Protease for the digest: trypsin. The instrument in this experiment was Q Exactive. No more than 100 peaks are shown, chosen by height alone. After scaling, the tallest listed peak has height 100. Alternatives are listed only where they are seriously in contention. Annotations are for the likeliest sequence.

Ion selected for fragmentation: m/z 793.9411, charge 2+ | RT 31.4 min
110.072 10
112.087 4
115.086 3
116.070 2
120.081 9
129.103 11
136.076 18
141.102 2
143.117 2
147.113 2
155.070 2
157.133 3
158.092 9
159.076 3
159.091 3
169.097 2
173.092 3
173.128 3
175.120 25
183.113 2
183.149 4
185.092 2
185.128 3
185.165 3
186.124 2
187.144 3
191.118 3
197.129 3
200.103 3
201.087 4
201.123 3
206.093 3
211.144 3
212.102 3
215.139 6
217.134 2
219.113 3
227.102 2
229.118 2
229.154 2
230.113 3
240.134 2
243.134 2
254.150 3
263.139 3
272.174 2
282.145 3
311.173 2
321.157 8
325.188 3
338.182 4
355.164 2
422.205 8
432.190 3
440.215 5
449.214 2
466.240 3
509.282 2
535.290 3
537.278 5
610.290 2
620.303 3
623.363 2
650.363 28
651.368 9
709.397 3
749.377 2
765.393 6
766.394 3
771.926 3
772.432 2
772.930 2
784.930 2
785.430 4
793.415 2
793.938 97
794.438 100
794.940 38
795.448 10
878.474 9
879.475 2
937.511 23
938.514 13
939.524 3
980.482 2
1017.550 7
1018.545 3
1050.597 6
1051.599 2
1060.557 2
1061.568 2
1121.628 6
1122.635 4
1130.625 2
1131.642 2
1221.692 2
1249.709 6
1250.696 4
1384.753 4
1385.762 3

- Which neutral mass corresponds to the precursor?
  The calculation (m/z − 1.00728) × 2 returns 1585.868 Da.

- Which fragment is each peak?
  175.120 y(1), 338.182 y(2), 466.240 y(3), 537.278 y(4), 650.363 y(5), 765.393 y(6), 878.474 y(7), 282.145 b(3), 440.215 b(5), 709.397 b(7), 937.511 b(9), 1050.597 b(10), 1121.628 b(11), 158.092 y(1)-NH3, 449.214 y(3)-NH3, 1017.550 y(8)-NH3, 509.282 y(8)-NH3^2, 1130.625 y(9)-NH3, 321.157 b(4)-H2O, 422.205 b(5)-H2O, 535.290 b(6)-H2O, 183.113 a(2), 254.150 a(3), 784.930 p-H2O^2, 785.430 p-NH3^2, 793.938 p^2, 157.133 LA-CO internal, 159.076 GT internal, 185.128 LA internal, 187.144 TL-CO internal, 197.129 TL-H2O internal, 200.103 AQ internal, 201.123 LD-CO internal, 212.102 AGT-H2O internal, 215.139 TL internal, 229.118 LD internal, 230.113 AGT internal, 112.087 imm. R-NH3, 136.076 imm. Y, 651.368 y(5) M+1, 766.394 y(6) M+1, 794.438 p^2 M+1, 794.940 p^2 M+2, 795.448 p^2 M+3, 879.475 y(7) M+1, 938.514 b(9) M+1, 939.524 b(9) M+2, 1018.545 y(8)-NH3 M+1, 1051.599 b(10) M+1, 1122.635 b(11) M+1

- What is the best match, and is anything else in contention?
  [Gln->pyro-Glu]-QVAGTLRLDLAQYR - 0.99

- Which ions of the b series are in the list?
  b3, b5, b7, b9, b10 and b11.